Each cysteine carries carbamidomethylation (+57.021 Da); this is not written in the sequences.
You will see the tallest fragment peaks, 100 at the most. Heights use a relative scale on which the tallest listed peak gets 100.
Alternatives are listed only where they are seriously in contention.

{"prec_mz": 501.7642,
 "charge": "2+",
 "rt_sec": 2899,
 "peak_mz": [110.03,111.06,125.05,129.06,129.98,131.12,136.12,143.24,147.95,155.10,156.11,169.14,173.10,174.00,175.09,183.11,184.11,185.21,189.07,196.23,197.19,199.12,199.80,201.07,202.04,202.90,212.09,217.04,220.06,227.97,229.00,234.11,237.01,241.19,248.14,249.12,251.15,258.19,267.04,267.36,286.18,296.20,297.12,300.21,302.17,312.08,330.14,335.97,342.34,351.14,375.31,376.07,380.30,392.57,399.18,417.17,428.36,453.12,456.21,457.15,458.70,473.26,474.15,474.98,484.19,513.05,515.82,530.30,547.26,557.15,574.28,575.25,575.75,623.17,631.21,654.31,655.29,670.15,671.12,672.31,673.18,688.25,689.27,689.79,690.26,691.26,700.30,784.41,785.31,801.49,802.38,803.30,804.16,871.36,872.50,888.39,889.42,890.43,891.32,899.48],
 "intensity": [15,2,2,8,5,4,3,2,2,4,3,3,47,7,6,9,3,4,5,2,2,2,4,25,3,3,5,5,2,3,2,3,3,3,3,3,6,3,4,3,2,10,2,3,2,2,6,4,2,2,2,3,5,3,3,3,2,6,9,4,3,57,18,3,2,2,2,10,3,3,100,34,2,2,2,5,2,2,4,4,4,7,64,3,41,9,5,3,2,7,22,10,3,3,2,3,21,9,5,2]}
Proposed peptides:
1) LSIN[Deamidated]TPNSR - 90%
Elemental formula: C41H71N13O16
Theoretical neutral mass: 1001.5142 Da
Error: -0.3 ppm
Explained intensity: 60%
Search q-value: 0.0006
Protein match: Complement C3 (C3, P01027)
Location: 409-417
Observed mass: 1001.514 Da
Order not fixed by the main ion series: P6-S8
Peak labels: 175.09 -> y1, 473.26 -> y4, 574.28 -> y5, 689.27 -> y6, 802.38 -> y7, 889.42 -> y8, 201.07 -> b2, 530.30 -> b5, 456.21 -> y4-NH3, 672.31 -> y6-NH3, 784.41 -> y7-H2O, 871.36 -> y8-H2O, 183.11 -> b2-H2O, 296.20 -> b3-H2O, 173.10 -> a2, 286.18 -> a3, 457.15 -> y4-NH3 iso1, 474.15 -> y4 iso1, 575.25 -> y5 iso1, 803.30 -> y7 iso1, 872.50 -> y8-H2O iso1, 890.43 -> y8 iso1

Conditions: The sample was prepared from Mus musculus. Proteolysis: trypsin. Expect fragment mass errors of up to 0.5 m/z.